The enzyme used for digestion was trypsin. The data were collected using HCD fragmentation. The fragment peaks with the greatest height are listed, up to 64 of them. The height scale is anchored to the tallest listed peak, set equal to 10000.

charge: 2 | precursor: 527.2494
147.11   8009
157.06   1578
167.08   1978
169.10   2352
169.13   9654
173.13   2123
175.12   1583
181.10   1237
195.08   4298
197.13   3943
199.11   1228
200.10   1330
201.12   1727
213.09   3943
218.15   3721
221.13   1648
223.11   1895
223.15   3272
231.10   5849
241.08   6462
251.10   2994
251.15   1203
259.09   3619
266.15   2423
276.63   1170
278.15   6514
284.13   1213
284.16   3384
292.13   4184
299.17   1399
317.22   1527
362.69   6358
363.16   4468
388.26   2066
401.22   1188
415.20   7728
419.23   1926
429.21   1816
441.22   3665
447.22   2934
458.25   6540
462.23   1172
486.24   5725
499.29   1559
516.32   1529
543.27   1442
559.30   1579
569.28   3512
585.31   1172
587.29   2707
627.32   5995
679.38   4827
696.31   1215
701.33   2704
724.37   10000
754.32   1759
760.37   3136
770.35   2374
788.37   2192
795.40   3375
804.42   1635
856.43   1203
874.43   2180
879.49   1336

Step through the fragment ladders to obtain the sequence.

With m/z 527.2494 and charge 2+, the precursor has a neutral mass of 1052.484 Da.

From a start of water plus a proton (19.018), the y ions read from the C-terminal end:
y1 147.11: +128.09 = K
y2 278.15: +131.04 = M
y3 441.22: +163.07 = Y
y5 627.32: +186.10 = a gap, perhaps S + V
y6 724.37: +97.05 = P
y7 795.40: +71.03 = A
From the last y ion to the intact peptide (MH+): 258.09 = possibly E + E

Putting the steps together: {258.09}AP{186.10}YMK. This is not a full sequence.

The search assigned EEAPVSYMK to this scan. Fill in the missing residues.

- EE: calculated 258.085, observed 258.09
- VS: calculated 186.100, observed 186.10
Peptide mass: 1052.485 Da (calculated).

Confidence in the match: very strong, 99%
Marked peaks:
y1: 147.11
a2: 231.10
b2-H2O: 241.08
b2: 259.09
internal PVS-H2O: 266.15
y2: 278.15
internal PVS: 284.16
y6²⁺: 362.69
y3: 441.22
internal PVSY: 447.22
y5: 627.32
y6: 724.37
y7: 795.40
Likely also present: RGSNATNSLYQAVAK/3 at m/z 527.28, with y2 218.15, y3 317.22, y4 388.26, b4 415.20, b5 486.24, y5 516.32, b6 587.29, y6 679.38, b7 701.33, b8 788.37, y8 879.49